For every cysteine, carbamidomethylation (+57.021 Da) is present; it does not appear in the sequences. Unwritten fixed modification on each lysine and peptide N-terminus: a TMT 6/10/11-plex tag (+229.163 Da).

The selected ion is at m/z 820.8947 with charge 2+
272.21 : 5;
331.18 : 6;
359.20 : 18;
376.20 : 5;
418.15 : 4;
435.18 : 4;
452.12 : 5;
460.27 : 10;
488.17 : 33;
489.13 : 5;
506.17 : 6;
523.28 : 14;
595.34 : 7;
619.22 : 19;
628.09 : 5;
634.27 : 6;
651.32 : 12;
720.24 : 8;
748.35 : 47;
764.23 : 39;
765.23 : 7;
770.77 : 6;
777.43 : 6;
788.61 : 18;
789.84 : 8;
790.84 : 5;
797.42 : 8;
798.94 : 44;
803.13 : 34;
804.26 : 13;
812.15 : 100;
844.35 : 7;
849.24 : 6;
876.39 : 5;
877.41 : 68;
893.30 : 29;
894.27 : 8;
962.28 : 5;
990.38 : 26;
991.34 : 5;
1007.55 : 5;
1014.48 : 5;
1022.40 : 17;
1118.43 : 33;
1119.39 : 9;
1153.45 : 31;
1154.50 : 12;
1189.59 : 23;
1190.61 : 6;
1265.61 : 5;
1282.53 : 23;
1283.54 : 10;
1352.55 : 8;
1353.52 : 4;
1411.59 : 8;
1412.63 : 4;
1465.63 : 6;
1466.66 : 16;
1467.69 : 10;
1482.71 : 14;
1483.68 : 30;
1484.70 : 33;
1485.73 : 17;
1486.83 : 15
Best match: EEMEELQAYNR
Confidence: 0.99
PTMs: only the fixed ones
Monoisotopic mass: 1639.7715 Da
Precursor mass error: +2.1 ppm
Intensity explained: 69%
Cleavages seen: 10 of 10
Precursor neutral mass: 1639.775 Da
Order not fixed by the main ion series: none
Fragment annotation: y3 452.12 | y4 523.28 | y5 651.32 | y6 764.23 | y7 893.30 | y8 1022.40 | y9 1153.45 | y10 1282.53 | b1 359.20 | b2 488.17 | b3 619.22 | b4 748.35 | b5 877.41 | b6 990.38 | b7 1118.43 | b8 1189.59 | b9 1352.55 | b10 1466.66 | y3-17 435.18 | y4-17 506.17 | y5-17 634.27 | y7-17 876.39 | y10-17 1265.61 | a1 331.18 | a2 460.27 | a4 720.24 | a5 849.24 | prec-18(2+) 812.15 | b2 13C 489.13 | y6 13C 765.23 | y7 13C 894.27 | b6 13C 991.34 | b7 13C 1119.39 | y9 13C 1154.50 | b8 13C 1190.61 | y10 13C 1283.54 | b9 13C 1353.52 | b10 13C 1467.69

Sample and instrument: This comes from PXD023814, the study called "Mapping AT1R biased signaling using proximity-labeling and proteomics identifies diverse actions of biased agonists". The sample was taken from Homo sapiens. Sample conditions: material: cells (streptavidin-enriched proximity-labeled proteins); genotype: doxycycline-inducible AT1R-APEX overexpression; extract: biotin-streptavidin enrichment; method: TMT multiplexed labeling, Orbitrap. Peptides were generated by digestion with trypsin. For these spectra the fragmentation method was CID. Fragment m/z values are accurate only to about 0.5.